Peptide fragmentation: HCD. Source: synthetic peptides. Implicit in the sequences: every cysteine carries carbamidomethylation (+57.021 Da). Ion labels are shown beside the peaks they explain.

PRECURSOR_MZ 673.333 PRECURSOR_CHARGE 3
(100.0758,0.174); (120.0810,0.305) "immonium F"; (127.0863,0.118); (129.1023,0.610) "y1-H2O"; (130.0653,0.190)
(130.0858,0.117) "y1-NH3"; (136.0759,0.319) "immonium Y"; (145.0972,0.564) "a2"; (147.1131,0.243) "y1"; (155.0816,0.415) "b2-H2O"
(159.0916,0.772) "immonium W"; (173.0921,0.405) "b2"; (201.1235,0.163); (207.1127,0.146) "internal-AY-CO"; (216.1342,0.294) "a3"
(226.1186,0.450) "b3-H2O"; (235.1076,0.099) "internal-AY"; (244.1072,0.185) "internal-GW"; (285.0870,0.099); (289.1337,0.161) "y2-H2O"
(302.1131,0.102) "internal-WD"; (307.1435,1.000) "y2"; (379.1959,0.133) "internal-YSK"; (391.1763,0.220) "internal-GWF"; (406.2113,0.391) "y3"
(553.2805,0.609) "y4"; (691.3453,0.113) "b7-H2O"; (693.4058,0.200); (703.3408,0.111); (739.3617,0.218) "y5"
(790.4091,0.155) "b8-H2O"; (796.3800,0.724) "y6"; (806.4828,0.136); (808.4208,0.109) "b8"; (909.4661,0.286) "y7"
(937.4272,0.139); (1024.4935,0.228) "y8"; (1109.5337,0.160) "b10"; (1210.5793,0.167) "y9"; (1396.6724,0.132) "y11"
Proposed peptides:
1. ATAYSKSVWDLGWFVCK	very strong, 99%
Chemical formula: C95H136N22O25S; Calculated mass: 2016.9768 Da; Explained intensity: 88%; Cleavages seen: 11 of 16; Neutral mass: 2016.977 Da